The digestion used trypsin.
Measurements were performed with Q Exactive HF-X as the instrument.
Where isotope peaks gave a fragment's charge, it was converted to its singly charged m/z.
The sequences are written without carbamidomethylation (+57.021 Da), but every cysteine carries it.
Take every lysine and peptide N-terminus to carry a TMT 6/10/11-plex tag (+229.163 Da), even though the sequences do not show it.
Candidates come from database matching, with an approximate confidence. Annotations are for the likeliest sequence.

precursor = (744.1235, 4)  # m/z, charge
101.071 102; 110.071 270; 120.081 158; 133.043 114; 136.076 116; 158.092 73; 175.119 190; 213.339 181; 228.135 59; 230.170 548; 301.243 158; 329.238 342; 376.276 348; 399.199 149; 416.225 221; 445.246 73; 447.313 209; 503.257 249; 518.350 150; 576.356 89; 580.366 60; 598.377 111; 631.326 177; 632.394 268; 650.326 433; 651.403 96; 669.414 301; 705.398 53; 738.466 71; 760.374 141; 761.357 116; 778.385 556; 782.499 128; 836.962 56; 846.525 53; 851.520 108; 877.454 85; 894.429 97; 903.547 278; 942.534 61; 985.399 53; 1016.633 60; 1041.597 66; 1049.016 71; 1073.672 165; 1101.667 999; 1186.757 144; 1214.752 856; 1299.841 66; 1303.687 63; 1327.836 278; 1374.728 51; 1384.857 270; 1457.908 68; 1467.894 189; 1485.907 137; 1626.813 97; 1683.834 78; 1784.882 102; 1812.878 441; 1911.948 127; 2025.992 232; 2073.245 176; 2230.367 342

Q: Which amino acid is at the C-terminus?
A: That is arginine (R).

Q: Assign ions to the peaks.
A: 101.071 Q immonium, 110.071 H immonium, 120.081 F immonium, 133.043 C(cam) immonium, 158.092 y1-NH3, 175.119 y1, 228.135 int VQ, 230.170 whole tag, 301.243 a1, 329.238 b1, 399.199 y4-NH3, 416.225 y4, 503.257 y5, 580.366 b4-H2O, 598.377 b4, 650.326 y6, 651.403 b5-H2O, 669.414 b5, 760.374 y7-H2O, 761.357 y7-NH3, 778.385 y7, 782.499 b6, 877.454 y8, 942.534 b7, 1041.597 b8, 1049.016 b18 2+, 1303.687 b10, 1374.728 b11, 1626.813 b13, 1683.834 b14, 1784.882 a15, 1812.878 b15, 1911.948 b16, 2025.992 b17

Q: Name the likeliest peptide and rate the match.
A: VPATALCVFDAHDGEVNAVQFSPGSR
Certainty: 99%

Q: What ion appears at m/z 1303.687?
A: m/z 1303.687 = b10; the first 10 residues (VPATALCVFD), charge 1+.

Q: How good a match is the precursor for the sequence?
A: Calculation gives m/z 744.1236, hence an error of -0.2 ppm.

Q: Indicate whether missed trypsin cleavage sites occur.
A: Count: 0.